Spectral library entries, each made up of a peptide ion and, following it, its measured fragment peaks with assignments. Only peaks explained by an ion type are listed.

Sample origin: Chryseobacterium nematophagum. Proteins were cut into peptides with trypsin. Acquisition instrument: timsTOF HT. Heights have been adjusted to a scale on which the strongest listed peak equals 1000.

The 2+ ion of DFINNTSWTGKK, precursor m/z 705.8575
263.101; 73 = b2
376.183; 39 = b3
433.280; 19 = y4
604.277; 23 = b5
648.347; 45 = y11++
687.296; 41 = b6-H2O
696.847; 20 = prec-H2O++
774.340; 22 = b7-H2O
792.357; 28 = b7
807.433; 45 = y7
921.475; 144 = y8
1018.496; 62 = y9-NH3
1035.524; 285 = y9
1130.583; 47 = y10-H2O
1131.582; 65 = y10-NH3
1148.603; 183 = y10
1410.705; 1000 = prec
Confidence: 0.99

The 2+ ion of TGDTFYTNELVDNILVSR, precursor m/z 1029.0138
262.148; 139 = y2
474.303; 627 = y4
504.207; 277 = b5-H2O
522.223; 576 = b5
667.275; 360 = b6-H2O
685.286; 526 = b6
701.430; 279 = y6
768.315; 140 = b7-H2O
816.458; 1000 = y7
915.529; 500 = y8
1020.012; 316 = prec-H2O++
1142.498; 251 = b10
1271.699; 165 = y11
1372.736; 276 = y12
1783.920; 275 = y15
Confidence: 0.99

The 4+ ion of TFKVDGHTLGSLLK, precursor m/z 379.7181
260.200; 682 = y2
373.286; 509 = y3
393.202; 549 = b7++
434.718; 412 = b8-H2O++
443.726; 748 = b8++
460.318; 682 = y4
463.280; 372 = y9++
517.342; 1000 = y5
620.319; 602 = b12-NH3++
731.469; 593 = y7
768.373; 527 = b7-NH3
907.535; 420 = y9-H2O
Confidence: 0.99

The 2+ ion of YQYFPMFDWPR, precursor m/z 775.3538
264.133; 23 = a2
272.169; 31 = y2
275.103; 20 = b2-NH3
292.128; 196 = b2
437.187; 21 = b3-H2O
438.165; 19 = b3-NH3
439.200; 29 = QYF internal
455.192; 292 = b3
458.251; 99 = y3
491.198; 36 = PMFD internal
573.274; 28 = y4
574.269; 62 = a4
585.233; 33 = b4-NH3
602.260; 56 = b4
684.813; 20 = y10-H2O++
720.354; 31 = y5
851.385; 61 = y6
948.439; 1000 = y7
1095.509; 350 = y8
1258.569; 152 = y9
Confidence: 0.99